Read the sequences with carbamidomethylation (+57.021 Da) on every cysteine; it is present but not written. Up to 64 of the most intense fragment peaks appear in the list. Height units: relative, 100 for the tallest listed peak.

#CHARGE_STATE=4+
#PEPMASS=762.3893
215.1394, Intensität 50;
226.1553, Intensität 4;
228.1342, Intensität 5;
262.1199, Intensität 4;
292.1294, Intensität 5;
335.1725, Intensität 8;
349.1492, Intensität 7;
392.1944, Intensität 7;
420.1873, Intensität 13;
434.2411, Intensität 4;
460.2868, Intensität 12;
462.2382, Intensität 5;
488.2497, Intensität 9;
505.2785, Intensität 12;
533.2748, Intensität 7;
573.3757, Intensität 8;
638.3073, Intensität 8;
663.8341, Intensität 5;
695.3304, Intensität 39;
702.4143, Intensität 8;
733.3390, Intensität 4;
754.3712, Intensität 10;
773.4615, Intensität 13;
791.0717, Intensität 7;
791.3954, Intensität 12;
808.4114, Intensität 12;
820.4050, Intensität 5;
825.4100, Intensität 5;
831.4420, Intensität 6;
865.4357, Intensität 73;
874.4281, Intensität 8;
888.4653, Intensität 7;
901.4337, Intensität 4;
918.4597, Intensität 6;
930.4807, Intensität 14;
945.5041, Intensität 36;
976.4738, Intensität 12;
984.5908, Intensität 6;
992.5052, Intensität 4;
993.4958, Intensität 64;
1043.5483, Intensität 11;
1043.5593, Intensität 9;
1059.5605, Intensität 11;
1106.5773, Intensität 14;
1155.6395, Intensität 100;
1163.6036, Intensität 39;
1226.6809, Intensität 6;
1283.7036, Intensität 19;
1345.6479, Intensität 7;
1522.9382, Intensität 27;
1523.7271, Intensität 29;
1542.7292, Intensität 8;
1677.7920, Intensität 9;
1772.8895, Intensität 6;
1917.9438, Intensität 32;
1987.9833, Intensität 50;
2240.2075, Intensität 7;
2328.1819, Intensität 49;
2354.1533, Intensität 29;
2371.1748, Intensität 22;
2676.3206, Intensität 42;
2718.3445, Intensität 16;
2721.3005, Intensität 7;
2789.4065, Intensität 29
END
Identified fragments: y4 at 460.2868, y5 +I at 573.3757, y6 +E at 702.4143, y7 +A at 773.4615, y8 +D at 888.4653, y9 +G at 945.5041, y11 +PL at 1155.6395, y12 +A at 1226.6809, y13 +G at 1283.7036, y19 at 1917.9438, y23 at 2371.1748, y23³⁺ at 791.0717, b2 +TI at 215.1394, b25³⁺ at 825.4100, y23-NH3 at 2354.1533, GFG internal at 262.1199, FGS internal at 292.1294, GFGS internal at 349.1492
Plausible peptides:
1. TIIGFGSPNK(carb)AGTHDSHGAPLGDAEIALTR (30%)
Observed mass: 3045.528 Da

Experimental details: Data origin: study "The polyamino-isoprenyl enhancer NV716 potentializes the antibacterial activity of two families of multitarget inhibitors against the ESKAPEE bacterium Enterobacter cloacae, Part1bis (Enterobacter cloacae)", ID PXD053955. The origin of the sample is Enterobacter cloacae. The sample: strain: ATCC 23355; material: cell lysate; extract: streptavidin enrichment of click-labelled proteins. Peptides were produced with trypsin as the protease. What were the spectra measured on? Q Exactive Plus. Fragments with a clear isotope pattern were recalculated as singly charged ions.